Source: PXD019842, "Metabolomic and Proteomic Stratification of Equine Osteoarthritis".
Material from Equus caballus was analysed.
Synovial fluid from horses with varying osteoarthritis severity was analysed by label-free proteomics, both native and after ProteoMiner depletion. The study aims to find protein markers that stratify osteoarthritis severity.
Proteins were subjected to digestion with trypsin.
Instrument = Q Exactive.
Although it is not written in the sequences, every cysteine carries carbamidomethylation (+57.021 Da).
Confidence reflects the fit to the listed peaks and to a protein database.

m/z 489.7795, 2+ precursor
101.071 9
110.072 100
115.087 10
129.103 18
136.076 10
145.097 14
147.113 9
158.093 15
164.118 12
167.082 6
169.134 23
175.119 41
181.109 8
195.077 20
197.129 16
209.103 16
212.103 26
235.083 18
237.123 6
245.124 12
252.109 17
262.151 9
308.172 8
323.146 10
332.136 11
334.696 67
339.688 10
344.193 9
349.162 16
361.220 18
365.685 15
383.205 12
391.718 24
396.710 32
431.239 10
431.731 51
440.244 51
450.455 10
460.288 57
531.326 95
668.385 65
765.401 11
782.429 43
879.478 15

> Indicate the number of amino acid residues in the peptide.
Peptide length = 9 residues.

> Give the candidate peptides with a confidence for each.
1. VPNHAVVSR (confidence 0.99)

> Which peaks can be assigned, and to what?
110.072 [imm(H)], 531.326 [y5], 334.696 [y6^2+], 668.385 [y6], 460.288 [y4], 440.244 [y8^2+], 431.731 [y8-NH3^2+], 782.429 [y7], 175.119 [y1], 212.103 [int(PN)], 391.718 [y7^2+], 169.134 [a2], 361.220 [y3], 252.109 [int(NH)], 209.103 [int(HA)], 197.129 [b2], 349.162 [int(PNH)], 158.093 [y1-NH3], 879.478 [y8], 383.205 [y7-NH3^2+], 245.124 [y2-NH3], 765.401 [y7-NH3], 323.146 [int(NHA)], 431.239 [y8-H2O^2+], 262.151 [y2], 344.193 [y3-NH3], 181.109 [int(HA-CO)], 308.172 [int(HAV)]

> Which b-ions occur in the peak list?
b2.